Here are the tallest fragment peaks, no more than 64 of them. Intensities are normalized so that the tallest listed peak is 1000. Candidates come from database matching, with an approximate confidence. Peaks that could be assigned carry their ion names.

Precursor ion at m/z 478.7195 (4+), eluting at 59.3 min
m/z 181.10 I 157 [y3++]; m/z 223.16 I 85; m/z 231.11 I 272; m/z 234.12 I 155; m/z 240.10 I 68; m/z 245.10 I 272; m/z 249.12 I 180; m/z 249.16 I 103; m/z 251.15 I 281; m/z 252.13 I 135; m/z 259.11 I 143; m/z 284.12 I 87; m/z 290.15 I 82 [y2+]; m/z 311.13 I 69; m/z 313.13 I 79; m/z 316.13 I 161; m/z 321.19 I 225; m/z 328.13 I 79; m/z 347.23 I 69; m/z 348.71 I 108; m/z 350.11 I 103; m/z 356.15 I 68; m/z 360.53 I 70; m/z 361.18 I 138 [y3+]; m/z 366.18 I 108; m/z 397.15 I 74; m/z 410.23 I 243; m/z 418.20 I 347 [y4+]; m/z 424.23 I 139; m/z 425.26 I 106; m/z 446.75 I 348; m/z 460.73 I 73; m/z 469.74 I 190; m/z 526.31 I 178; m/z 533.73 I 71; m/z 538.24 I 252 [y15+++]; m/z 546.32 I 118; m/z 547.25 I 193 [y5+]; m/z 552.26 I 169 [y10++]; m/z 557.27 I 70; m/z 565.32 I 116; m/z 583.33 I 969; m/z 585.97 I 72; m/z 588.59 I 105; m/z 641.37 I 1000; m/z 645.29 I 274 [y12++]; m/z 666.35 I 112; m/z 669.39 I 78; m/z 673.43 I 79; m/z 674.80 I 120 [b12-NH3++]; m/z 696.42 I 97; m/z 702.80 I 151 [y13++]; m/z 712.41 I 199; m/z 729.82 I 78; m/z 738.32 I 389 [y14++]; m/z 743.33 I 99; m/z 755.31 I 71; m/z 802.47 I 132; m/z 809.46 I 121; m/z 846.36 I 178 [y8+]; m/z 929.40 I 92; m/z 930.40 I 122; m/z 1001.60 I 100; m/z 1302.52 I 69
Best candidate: WLHADGETRPSDEGADR
P(correct): 0.99
Theoretical neutral mass: 1910.8507 Da
Precursor mass error: -1.0 ppm
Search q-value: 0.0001
Protein: site-specific DNA-methyltransferase (adenine-specific) (CT1729, Q8KBQ5)
Species: Chlorobaculum tepidum
Residues whose order the peaks leave open: W1-L2, G6-E7, T8-R9, P10-D12, D16-R17

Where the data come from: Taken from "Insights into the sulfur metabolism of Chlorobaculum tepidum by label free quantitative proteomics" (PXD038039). The sample was prepared from Chlorobaculum tepidum TLS. Sample conditions: material: whole cell lysate; time: 40 hours post incubation. Proteins were proteolysed with trypsin. Dissociation method: HCD.